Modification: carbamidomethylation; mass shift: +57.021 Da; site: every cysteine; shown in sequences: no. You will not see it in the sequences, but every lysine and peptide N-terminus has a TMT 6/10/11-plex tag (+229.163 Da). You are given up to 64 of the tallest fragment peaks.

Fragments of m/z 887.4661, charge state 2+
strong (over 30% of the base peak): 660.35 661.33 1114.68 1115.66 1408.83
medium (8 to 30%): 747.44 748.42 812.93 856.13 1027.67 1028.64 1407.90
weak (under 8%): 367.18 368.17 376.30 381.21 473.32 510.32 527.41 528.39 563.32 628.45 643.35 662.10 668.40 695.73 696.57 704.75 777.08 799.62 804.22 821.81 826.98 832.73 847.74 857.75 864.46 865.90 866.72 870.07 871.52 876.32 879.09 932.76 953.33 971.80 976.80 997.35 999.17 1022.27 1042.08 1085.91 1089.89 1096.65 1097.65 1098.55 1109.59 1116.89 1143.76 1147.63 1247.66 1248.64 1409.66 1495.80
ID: SPITGNDLSPPVSFN (almost certain)
Modified residues: only the fixed ones
Molecular formula: C76[13C]4H125N18[15N]O26
Precursor mass error: +1.6 ppm
From protein: Glycine--tRNA ligase (GARS1, P41250)
Location: 265-279
Taxon: Homo sapiens
Order not fixed by the main ion series: S1-I3, G5-L8, P11-V12, S13-N15
Peak identities: 660.35 -> y6, 1114.68 -> b9, 1027.67 -> b8, 747.44 -> y7, 1407.90 -> b12, 367.18 -> y3, 527.41 -> b3, 1097.65 -> b9-NH3, 643.35 -> y6-NH3, 628.45 -> b4, 1096.65 -> b9-H2O, 528.39 -> b3 isotope, 1247.66 -> y12, 1098.55 -> b9-NH3 isotope, 563.32 -> y5

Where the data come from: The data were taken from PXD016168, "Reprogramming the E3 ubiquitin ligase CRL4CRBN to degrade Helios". Species of origin: Homo sapiens. Sample conditions: run type: fraction series; strain: Jurkat; material: cells; health: T-cell acute lymphoblastic leukemia cell line; time: 4 hours; tmt channels: vehicle (DMSO) x3, ALV1 1 µM, ALV2 1 µM; fraction: 24. The proteins underwent trypsin digestion. Instrument: Orbitrap Fusion Lumos, CID. Low-resolution MS/MS; allow 0.5 m/z on fragment masses.